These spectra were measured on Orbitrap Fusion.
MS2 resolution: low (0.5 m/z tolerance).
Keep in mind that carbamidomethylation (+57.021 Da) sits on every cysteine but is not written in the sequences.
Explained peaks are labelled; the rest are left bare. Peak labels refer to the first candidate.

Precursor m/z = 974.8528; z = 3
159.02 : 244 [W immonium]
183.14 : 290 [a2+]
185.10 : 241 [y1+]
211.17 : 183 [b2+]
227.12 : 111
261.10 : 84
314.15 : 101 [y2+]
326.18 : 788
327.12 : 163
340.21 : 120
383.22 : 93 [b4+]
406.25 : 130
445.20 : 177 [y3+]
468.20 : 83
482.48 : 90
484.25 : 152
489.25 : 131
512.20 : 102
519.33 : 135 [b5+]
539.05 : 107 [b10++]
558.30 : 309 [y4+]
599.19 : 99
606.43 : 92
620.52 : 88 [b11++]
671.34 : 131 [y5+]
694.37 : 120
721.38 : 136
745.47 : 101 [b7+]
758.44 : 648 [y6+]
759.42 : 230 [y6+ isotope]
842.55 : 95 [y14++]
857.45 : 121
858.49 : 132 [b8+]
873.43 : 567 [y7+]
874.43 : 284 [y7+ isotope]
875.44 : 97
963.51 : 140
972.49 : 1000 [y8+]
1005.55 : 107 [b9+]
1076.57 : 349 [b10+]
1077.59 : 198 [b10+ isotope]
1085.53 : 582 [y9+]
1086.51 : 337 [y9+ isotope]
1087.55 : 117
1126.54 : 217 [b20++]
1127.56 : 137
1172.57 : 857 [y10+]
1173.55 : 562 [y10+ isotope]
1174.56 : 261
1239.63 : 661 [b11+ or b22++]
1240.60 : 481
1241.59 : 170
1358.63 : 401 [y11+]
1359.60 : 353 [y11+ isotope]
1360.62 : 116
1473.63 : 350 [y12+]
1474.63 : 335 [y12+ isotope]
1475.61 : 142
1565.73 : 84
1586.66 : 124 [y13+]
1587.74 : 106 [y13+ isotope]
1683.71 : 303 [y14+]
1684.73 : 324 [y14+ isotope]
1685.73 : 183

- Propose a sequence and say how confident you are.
  IPTAK[Label:13C(6)15N(2)]PELFAYPLDWSIVDSILMER[Label:13C(6)15N(4)] [0.99]

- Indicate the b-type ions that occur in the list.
  b2, b4, b5, b7, b8, b9, b10, b11 and b20.

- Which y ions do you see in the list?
  y1, y2, y3, y4, y5, y6, y7, y8, y9, y10, y11, y12, y13 and y14.

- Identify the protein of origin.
  RNA-binding protein 25 (RBM25, P49756), residues 745 to 769.